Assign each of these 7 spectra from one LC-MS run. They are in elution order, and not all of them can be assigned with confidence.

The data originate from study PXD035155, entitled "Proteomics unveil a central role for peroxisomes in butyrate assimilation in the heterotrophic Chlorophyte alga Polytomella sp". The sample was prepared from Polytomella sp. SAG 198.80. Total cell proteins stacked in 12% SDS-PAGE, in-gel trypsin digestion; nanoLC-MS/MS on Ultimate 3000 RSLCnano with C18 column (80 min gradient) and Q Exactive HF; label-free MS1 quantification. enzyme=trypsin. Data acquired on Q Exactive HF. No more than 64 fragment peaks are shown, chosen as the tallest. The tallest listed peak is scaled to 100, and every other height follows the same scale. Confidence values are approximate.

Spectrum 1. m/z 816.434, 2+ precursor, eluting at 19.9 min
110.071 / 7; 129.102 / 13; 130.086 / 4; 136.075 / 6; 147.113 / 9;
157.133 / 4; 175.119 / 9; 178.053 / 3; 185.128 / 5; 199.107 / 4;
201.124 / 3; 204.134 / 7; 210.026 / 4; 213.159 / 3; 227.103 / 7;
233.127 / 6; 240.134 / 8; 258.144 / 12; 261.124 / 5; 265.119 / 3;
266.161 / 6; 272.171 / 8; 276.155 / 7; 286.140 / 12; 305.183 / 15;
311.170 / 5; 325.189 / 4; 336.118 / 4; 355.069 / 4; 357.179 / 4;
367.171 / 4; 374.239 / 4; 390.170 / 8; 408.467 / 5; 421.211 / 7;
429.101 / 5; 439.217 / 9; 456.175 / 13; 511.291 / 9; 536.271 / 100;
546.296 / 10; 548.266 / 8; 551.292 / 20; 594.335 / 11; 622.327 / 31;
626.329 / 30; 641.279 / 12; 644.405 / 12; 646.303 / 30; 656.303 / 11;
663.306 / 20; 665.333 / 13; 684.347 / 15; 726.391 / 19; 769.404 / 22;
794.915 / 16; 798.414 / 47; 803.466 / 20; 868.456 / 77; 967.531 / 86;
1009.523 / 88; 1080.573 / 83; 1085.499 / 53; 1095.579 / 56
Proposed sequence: AITQHAFVVQPYEK isolated at M+1
Confidence: 99%
Chemical formula: C76H115N19O21
Calculated mass: 1629.8515 Da
Cleavages seen: 10 of 13
From protein: RNA helicase (PPAR00522_LOCUS8497, A0A7S0YC64)
Order not shown by the fragments: A1-I2, T3-H5
Explained peaks:
110.071 / 7 imm H; 129.102 / 13 y1-18; 130.086 / 4 y1-17; 136.075 / 6 imm Y; 147.113 / 9 y1;
157.133 / 4 a2; 175.119 / 9 n/a; 178.053 / 3 n/a; 185.128 / 5 b2; 199.107 / 4 n/a;
201.124 / 3 n/a; 204.134 / 7 n/a; 210.026 / 4 n/a; 213.159 / 3 n/a; 227.103 / 7 n/a;
233.127 / 6 int PY-28; 240.134 / 8 n/a; 258.144 / 12 y2-18; 261.124 / 5 int PY; 265.119 / 3 n/a;
266.161 / 6 n/a; 272.171 / 8 n/a; 276.155 / 7 y2; 286.140 / 12 n/a; 305.183 / 15 n/a;
311.170 / 5 n/a; 325.189 / 4 n/a; 336.118 / 4 n/a; 355.069 / 4 n/a; 357.179 / 4 n/a;
367.171 / 4 int TQH; 374.239 / 4 n/a; 390.170 / 8 n/a; 408.467 / 5 n/a; 421.211 / 7 y3-18;
429.101 / 5 n/a; 439.217 / 9 y3; 456.175 / 13 n/a; 511.291 / 9 n/a; 536.271 / 100 y4;
546.296 / 10 n/a; 548.266 / 8 n/a; 551.292 / 20 b5; 594.335 / 11 a6; 622.327 / 31 b6;
626.329 / 30 n/a; 641.279 / 12 n/a; 644.405 / 12 n/a; 646.303 / 30 n/a; 656.303 / 11 n/a;
663.306 / 20 n/a; 665.333 / 13 n/a; 684.347 / 15 n/a; 726.391 / 19 n/a; 769.404 / 22 b7;
794.915 / 16 n/a; 798.414 / 47 n/a; 803.466 / 20 n/a; 868.456 / 77 b8; 967.531 / 86 b9;
1009.523 / 88 y8; 1080.573 / 83 y9; 1085.499 / 53 n/a; 1095.579 / 56 b10

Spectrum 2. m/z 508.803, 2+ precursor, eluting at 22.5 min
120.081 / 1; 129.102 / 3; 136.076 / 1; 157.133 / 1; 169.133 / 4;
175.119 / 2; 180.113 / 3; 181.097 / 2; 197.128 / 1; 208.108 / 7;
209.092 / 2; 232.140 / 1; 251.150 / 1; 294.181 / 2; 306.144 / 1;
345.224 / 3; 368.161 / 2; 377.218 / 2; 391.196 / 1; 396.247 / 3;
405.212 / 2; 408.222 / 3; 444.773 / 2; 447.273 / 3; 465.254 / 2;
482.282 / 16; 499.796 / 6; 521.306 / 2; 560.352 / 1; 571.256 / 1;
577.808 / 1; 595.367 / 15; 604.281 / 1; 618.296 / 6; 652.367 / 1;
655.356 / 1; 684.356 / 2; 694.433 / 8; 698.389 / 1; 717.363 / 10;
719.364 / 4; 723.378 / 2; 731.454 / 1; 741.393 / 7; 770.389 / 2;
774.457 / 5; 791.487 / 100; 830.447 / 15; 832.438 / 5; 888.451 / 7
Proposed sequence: QPPVIHLGR
Confidence: 99%
Chemical formula: C46H77N15O11
Calculated mass: 1015.5927 Da
Cleavages seen: 8 of 8
From protein: ATP synthase subunit alpha (PPAR00522_LOCUS16928, A0A7S0V9Y1)
Order not shown by the fragments: none
Explained peaks:
120.081 / 1 n/a; 129.102 / 3 n/a; 136.076 / 1 n/a; 157.133 / 1 n/a; 169.133 / 4 int PV-28;
175.119 / 2 y1; 180.113 / 3 n/a; 181.097 / 2 n/a; 197.128 / 1 int PV; 208.108 / 7 b2-18;
209.092 / 2 b2-17; 232.140 / 1 y2; 251.150 / 1 int IH; 294.181 / 2 int PPV; 306.144 / 1 b3-17;
345.224 / 3 y3; 368.161 / 2 n/a; 377.218 / 2 n/a; 391.196 / 1 n/a; 396.247 / 3 y7^2;
405.212 / 2 b4-17; 408.222 / 3 n/a; 444.773 / 2 y8^2; 447.273 / 3 int PVIH; 465.254 / 2 y4-17;
482.282 / 16 y4; 499.796 / 6 parent-18^2; 521.306 / 2 n/a; 560.352 / 1 int PVIHL; 571.256 / 1 n/a;
577.808 / 1 n/a; 595.367 / 15 y5; 604.281 / 1 n/a; 618.296 / 6 n/a; 652.367 / 1 n/a;
655.356 / 1 b6-17; 684.356 / 2 n/a; 694.433 / 8 y6; 698.389 / 1 n/a; 717.363 / 10 n/a;
719.364 / 4 n/a; 723.378 / 2 n/a; 731.454 / 1 n/a; 741.393 / 7 n/a; 770.389 / 2 n/a;
774.457 / 5 y7-17; 791.487 / 100 y7; 830.447 / 15 n/a; 832.438 / 5 n/a; 888.451 / 7 n/a

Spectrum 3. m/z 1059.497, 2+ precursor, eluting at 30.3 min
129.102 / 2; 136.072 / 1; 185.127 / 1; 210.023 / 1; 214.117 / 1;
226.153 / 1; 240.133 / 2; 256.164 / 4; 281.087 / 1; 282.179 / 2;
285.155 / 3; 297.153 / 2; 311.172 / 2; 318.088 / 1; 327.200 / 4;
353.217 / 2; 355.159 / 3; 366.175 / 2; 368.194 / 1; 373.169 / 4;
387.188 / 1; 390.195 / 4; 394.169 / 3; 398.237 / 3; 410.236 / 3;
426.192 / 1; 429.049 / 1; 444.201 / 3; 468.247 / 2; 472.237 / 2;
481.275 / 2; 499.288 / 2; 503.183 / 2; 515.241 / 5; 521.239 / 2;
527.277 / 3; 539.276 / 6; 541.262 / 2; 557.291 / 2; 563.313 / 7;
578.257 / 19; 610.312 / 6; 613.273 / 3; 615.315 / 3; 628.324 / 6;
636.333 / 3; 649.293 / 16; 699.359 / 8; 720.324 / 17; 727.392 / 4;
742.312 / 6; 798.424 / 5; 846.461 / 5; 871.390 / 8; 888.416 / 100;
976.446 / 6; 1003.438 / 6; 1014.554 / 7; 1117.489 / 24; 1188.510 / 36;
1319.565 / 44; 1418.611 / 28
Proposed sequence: ALAAATEAVMANDPAAAGMNEK isolated at M+1
Confidence: 99%
Chemical formula: C87H145N25O32S2
Calculated mass: 2115.9929 Da
Cleavages seen: 17 of 21
From protein: leucine--tRNA ligase (PPAR00522_LOCUS6220, A0A7S0UUZ6)
Order not shown by the fragments: A1-L2, P14-A15, N20-K22
Explained peaks:
129.102 / 2 y1-18; 136.072 / 1 n/a; 185.127 / 1 b2; 210.023 / 1 n/a; 214.117 / 1 int AAA;
226.153 / 1 n/a; 240.133 / 2 int PAA; 256.164 / 4 b3; 281.087 / 1 n/a; 282.179 / 2 n/a;
285.155 / 3 n/a; 297.153 / 2 n/a; 311.172 / 2 n/a; 318.088 / 1 n/a; 327.200 / 4 b4;
353.217 / 2 n/a; 355.159 / 3 int DPAA; 366.175 / 2 n/a; 368.194 / 1 n/a; 373.169 / 4 y3-17;
387.188 / 1 n/a; 390.195 / 4 y3; 394.169 / 3 n/a; 398.237 / 3 b5; 410.236 / 3 n/a;
426.192 / 1 n/a; 429.049 / 1 n/a; 444.201 / 3 n/a; 468.247 / 2 n/a; 472.237 / 2 n/a;
481.275 / 2 b6-18; 499.288 / 2 b6; 503.183 / 2 n/a; 515.241 / 5 n/a; 521.239 / 2 y4;
527.277 / 3 n/a; 539.276 / 6 n/a; 541.262 / 2 n/a; 557.291 / 2 n/a; 563.313 / 7 n/a;
578.257 / 19 y5; 610.312 / 6 b7-18; 613.273 / 3 n/a; 615.315 / 3 n/a; 628.324 / 6 b7;
636.333 / 3 n/a; 649.293 / 16 y6; 699.359 / 8 b8; 720.324 / 17 y7; 727.392 / 4 n/a;
742.312 / 6 n/a; 798.424 / 5 b9; 846.461 / 5 n/a; 871.390 / 8 y9-17; 888.416 / 100 y9;
976.446 / 6 n/a; 1003.438 / 6 y10; 1014.554 / 7 n/a; 1117.489 / 24 y11; 1188.510 / 36 y12;
1319.565 / 44 y13; 1418.611 / 28 y14

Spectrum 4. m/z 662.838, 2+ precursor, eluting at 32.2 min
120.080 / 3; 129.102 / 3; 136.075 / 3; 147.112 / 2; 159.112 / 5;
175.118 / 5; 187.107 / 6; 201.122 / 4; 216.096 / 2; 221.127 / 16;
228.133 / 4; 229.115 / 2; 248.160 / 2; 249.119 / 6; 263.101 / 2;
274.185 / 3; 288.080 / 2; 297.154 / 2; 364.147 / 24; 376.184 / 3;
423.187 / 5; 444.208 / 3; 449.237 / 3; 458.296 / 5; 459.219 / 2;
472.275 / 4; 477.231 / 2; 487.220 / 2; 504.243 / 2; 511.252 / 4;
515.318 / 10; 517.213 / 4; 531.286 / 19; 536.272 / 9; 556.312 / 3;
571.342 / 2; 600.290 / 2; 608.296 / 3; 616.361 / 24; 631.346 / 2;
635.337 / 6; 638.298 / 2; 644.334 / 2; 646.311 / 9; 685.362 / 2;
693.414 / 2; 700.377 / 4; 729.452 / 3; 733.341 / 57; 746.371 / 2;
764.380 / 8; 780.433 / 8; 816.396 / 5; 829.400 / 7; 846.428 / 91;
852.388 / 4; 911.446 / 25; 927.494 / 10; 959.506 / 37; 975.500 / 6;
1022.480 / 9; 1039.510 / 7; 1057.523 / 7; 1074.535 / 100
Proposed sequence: TFDILSDQEVR isolated at M+2
Confidence: 99%
Chemical formula: C57H91N15O21
Calculated mass: 1321.6514 Da
Cleavages seen: 8 of 10
From protein: Glutaredoxin (PPAR00522_LOCUS16076, A0A7S0VBN1)
Order not shown by the fragments: T1-F2, Q8-E9
Explained peaks:
120.080 / 3 imm F; 129.102 / 3 n/a; 136.075 / 3 n/a; 147.112 / 2 n/a; 159.112 / 5 n/a;
175.118 / 5 y1; 187.107 / 6 n/a; 201.122 / 4 int LS; 216.096 / 2 n/a; 221.127 / 16 a2;
228.133 / 4 n/a; 229.115 / 2 int DI; 248.160 / 2 n/a; 249.119 / 6 b2; 263.101 / 2 int FD;
274.185 / 3 y2; 288.080 / 2 n/a; 297.154 / 2 n/a; 364.147 / 24 b3; 376.184 / 3 int FDI;
423.187 / 5 n/a; 444.208 / 3 int LSDQ; 449.237 / 3 a4; 458.296 / 5 n/a; 459.219 / 2 b4-18;
472.275 / 4 n/a; 477.231 / 2 b4; 487.220 / 2 n/a; 504.243 / 2 n/a; 511.252 / 4 n/a;
515.318 / 10 n/a; 517.213 / 4 n/a; 531.286 / 19 y4; 536.272 / 9 n/a; 556.312 / 3 n/a;
571.342 / 2 n/a; 600.290 / 2 n/a; 608.296 / 3 n/a; 616.361 / 24 n/a; 631.346 / 2 n/a;
635.337 / 6 n/a; 638.298 / 2 n/a; 644.334 / 2 n/a; 646.311 / 9 y5; 685.362 / 2 n/a;
693.414 / 2 n/a; 700.377 / 4 n/a; 729.452 / 3 n/a; 733.341 / 57 y6; 746.371 / 2 n/a;
764.380 / 8 n/a; 780.433 / 8 n/a; 816.396 / 5 n/a; 829.400 / 7 y7-17; 846.428 / 91 y7;
852.388 / 4 n/a; 911.446 / 25 n/a; 927.494 / 10 n/a; 959.506 / 37 y8; 975.500 / 6 n/a;
1022.480 / 9 n/a; 1039.510 / 7 n/a; 1057.523 / 7 n/a; 1074.535 / 100 y9

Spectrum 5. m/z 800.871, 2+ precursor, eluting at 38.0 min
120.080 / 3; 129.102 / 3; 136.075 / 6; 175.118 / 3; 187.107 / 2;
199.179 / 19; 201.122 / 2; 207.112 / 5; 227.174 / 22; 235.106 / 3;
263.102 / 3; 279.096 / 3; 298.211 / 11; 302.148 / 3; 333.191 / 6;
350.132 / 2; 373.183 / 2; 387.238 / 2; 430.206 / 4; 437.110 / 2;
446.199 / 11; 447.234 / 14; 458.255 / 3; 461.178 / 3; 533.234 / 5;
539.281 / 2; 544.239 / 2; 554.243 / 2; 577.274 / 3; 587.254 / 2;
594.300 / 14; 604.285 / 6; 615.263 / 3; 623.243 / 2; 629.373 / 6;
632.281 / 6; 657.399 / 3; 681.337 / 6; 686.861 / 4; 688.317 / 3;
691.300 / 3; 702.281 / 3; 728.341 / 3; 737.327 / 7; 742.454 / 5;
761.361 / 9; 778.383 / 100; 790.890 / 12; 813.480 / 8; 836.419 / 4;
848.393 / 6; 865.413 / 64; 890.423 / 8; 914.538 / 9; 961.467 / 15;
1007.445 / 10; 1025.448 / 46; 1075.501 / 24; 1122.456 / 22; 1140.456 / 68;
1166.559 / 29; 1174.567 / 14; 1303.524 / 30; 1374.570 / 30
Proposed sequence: LLAYN(deam)C(cam)SPSFNWK
Confidence: 99%
Chemical formula: C74H105N17O21S
Calculated mass: 1599.7392 Da
Cleavages seen: 9 of 12
From protein: Isocitrate lyase (PPAR00522_LOCUS6381, A0A7S0YDB3)
Order not shown by the fragments: Y4-N5, W12-K13
Explained peaks:
120.080 / 3 imm F; 129.102 / 3 y1-18; 136.075 / 6 imm Y; 175.118 / 3 n/a; 187.107 / 2 n/a;
199.179 / 19 a2; 201.122 / 2 n/a; 207.112 / 5 int AY-28; 227.174 / 22 b2; 235.106 / 3 int AY;
263.102 / 3 n/a; 279.096 / 3 int YN(deam); 298.211 / 11 b3; 302.148 / 3 n/a; 333.191 / 6 y2;
350.132 / 2 int AYN(deam); 373.183 / 2 n/a; 387.238 / 2 n/a; 430.206 / 4 y3-17; 437.110 / 2 n/a;
446.199 / 11 int PSFN; 447.234 / 14 y3; 458.255 / 3 n/a; 461.178 / 3 n/a; 533.234 / 5 n/a;
539.281 / 2 n/a; 544.239 / 2 n/a; 554.243 / 2 n/a; 577.274 / 3 y4-17; 587.254 / 2 n/a;
594.300 / 14 y4; 604.285 / 6 n/a; 615.263 / 3 n/a; 623.243 / 2 n/a; 629.373 / 6 n/a;
632.281 / 6 int PSFNW; 657.399 / 3 n/a; 681.337 / 6 y5; 686.861 / 4 n/a; 688.317 / 3 n/a;
691.300 / 3 n/a; 702.281 / 3 n/a; 728.341 / 3 n/a; 737.327 / 7 n/a; 742.454 / 5 n/a;
761.361 / 9 y6-17; 778.383 / 100 y6; 790.890 / 12 n/a; 813.480 / 8 n/a; 836.419 / 4 n/a;
848.393 / 6 y7-17; 865.413 / 64 y7; 890.423 / 8 n/a; 914.538 / 9 n/a; 961.467 / 15 n/a;
1007.445 / 10 b9; 1025.448 / 46 y8; 1075.501 / 24 n/a; 1122.456 / 22 y9-18; 1140.456 / 68 n/a;
1166.559 / 29 n/a; 1174.567 / 14 n/a; 1303.524 / 30 y10; 1374.570 / 30 y11

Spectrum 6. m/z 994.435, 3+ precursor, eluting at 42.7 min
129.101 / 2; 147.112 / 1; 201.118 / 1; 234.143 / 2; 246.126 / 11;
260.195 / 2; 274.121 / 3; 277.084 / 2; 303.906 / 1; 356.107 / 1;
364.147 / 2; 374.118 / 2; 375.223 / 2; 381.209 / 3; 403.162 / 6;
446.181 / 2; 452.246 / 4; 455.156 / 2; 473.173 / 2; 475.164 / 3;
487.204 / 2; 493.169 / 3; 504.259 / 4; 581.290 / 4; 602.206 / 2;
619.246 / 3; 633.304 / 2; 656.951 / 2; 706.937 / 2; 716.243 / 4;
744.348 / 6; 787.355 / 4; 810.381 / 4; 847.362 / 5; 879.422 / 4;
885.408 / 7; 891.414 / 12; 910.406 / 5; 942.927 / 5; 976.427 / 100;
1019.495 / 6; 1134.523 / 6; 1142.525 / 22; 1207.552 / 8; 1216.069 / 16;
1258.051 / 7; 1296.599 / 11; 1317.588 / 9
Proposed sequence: C(cam)LEM(ox)FSEIADNKDDYNKFYEAFSK isolated at M+1
Confidence: 80%
Next best: another sequence or form 20%
Explained peaks:
129.101 / 2 y1-18; 147.112 / 1 y1; 201.118 / 1 n/a; 234.143 / 2 y2; 246.126 / 11 a2;
260.195 / 2 n/a; 274.121 / 3 b2; 277.084 / 2 n/a; 303.906 / 1 n/a; 356.107 / 1 n/a;
364.147 / 2 int FSE; 374.118 / 2 n/a; 375.223 / 2 n/a; 381.209 / 3 y3; 403.162 / 6 b3;
446.181 / 2 n/a; 452.246 / 4 y4; 455.156 / 2 n/a; 473.173 / 2 n/a; 475.164 / 3 n/a;
487.204 / 2 n/a; 493.169 / 3 n/a; 504.259 / 4 n/a; 581.290 / 4 y5; 602.206 / 2 n/a;
619.246 / 3 n/a; 633.304 / 2 n/a; 656.951 / 2 n/a; 706.937 / 2 n/a; 716.243 / 4 n/a;
744.348 / 6 y6; 787.355 / 4 n/a; 810.381 / 4 n/a; 847.362 / 5 n/a; 879.422 / 4 n/a;
885.408 / 7 n/a; 891.414 / 12 y7; 910.406 / 5 n/a; 942.927 / 5 n/a; 976.427 / 100 n/a;
1019.495 / 6 y8; 1134.523 / 6 n/a; 1142.525 / 22 y19^2; 1207.552 / 8 y20-17^2; 1216.069 / 16 y20^2;
1258.051 / 7 n/a; 1296.599 / 11 y10; 1317.588 / 9 n/a

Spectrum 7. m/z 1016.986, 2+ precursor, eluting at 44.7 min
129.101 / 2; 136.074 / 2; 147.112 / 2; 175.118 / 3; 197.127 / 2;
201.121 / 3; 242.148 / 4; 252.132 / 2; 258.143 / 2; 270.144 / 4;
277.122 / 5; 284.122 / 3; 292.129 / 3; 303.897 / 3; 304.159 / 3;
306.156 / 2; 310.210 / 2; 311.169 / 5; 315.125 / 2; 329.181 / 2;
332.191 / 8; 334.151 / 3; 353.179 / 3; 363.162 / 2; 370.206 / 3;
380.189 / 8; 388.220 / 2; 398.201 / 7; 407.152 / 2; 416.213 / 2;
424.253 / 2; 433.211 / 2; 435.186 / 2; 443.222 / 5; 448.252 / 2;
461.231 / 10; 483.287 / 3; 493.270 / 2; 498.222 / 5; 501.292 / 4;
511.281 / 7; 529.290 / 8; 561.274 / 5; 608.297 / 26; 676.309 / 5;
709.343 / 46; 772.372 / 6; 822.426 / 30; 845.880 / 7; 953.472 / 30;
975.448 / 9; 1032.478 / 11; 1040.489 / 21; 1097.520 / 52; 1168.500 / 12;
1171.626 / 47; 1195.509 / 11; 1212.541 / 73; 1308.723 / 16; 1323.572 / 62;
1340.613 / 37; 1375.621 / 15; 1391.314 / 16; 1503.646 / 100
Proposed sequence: AGLSSLYQDGSMLTFEGQK isolated at M+1
Confidence: 99%
Chemical formula: C88H138N22O31S
Calculated mass: 2030.9619 Da
Cleavages seen: 15 of 18
From protein: NTF2-related export protein (PPAR00522_LOCUS16793, A0A7S0V9N3)
Order not shown by the fragments: A1-L3, G17-Q18
Explained peaks:
129.101 / 2 y1-18; 136.074 / 2 imm Y; 147.112 / 2 y1; 175.118 / 3 n/a; 197.127 / 2 n/a;
201.121 / 3 int LS; 242.148 / 4 b3; 252.132 / 2 n/a; 258.143 / 2 y2-17; 270.144 / 4 n/a;
277.122 / 5 n/a; 284.122 / 3 n/a; 292.129 / 3 int YQ; 303.897 / 3 n/a; 304.159 / 3 n/a;
306.156 / 2 n/a; 310.210 / 2 n/a; 311.169 / 5 b4-18; 315.125 / 2 int EGQ; 329.181 / 2 b4;
332.191 / 8 y3; 334.151 / 3 n/a; 353.179 / 3 n/a; 363.162 / 2 n/a; 370.206 / 3 n/a;
380.189 / 8 n/a; 388.220 / 2 n/a; 398.201 / 7 b5-18; 407.152 / 2 int YQD; 416.213 / 2 b5;
424.253 / 2 n/a; 433.211 / 2 n/a; 435.186 / 2 int TFEG; 443.222 / 5 y4-18; 448.252 / 2 n/a;
461.231 / 10 y4; 483.287 / 3 n/a; 493.270 / 2 n/a; 498.222 / 5 n/a; 501.292 / 4 n/a;
511.281 / 7 b6-18; 529.290 / 8 b6; 561.274 / 5 n/a; 608.297 / 26 y5; 676.309 / 5 n/a;
709.343 / 46 y6; 772.372 / 6 n/a; 822.426 / 30 y7; 845.880 / 7 n/a; 953.472 / 30 y8;
975.448 / 9 b10-17; 1032.478 / 11 n/a; 1040.489 / 21 y9; 1097.520 / 52 y10; 1168.500 / 12 n/a;
1171.626 / 47 n/a; 1195.509 / 11 y11-17; 1212.541 / 73 y11; 1308.723 / 16 n/a; 1323.572 / 62 y12-17;
1340.613 / 37 y12; 1375.621 / 15 n/a; 1391.314 / 16 n/a; 1503.646 / 100 y13